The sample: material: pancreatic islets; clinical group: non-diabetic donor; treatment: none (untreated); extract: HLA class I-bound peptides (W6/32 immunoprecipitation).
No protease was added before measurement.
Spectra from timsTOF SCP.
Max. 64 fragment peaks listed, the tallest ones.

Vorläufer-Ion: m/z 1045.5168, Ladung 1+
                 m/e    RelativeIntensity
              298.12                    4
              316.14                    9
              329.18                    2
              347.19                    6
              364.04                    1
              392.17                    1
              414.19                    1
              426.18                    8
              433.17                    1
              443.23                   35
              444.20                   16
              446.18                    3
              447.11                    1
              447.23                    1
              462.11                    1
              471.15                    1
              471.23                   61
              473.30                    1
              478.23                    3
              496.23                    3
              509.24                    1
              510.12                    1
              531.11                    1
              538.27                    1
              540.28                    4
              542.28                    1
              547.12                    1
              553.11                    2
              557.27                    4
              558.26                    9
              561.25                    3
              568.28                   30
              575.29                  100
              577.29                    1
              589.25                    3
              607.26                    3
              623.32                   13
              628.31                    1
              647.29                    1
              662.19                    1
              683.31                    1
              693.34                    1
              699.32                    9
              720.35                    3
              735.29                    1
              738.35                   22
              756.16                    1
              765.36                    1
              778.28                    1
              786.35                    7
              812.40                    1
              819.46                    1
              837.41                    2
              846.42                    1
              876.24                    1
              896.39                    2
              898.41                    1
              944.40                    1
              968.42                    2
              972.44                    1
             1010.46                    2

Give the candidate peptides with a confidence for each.
[-17.0265]-QPVYPMSQL, confident

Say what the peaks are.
{"y3": 347.19, "y4": 478.23, "y5": 575.29, "y6": 738.35, "y7": 837.41, "b4": 471.23, "b5": 568.28, "b6": 699.32, "b7": 786.35, "y3-H2O": 329.18, "y5-H2O": 557.27, "y5-NH3": 558.26, "y6-H2O": 720.35, "b8-H2O": 896.39, "a4": 443.23, "a5": 540.28, "internal-PMS-H2O": 298.12, "internal-PMS": 316.14}

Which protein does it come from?
Tyrosine-protein kinase JAK1 (JAK1, P23458), residues 565 to 573.

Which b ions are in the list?
b4, b5, b6 and b7.

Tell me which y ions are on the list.
y3, y4, y5, y6 and y7.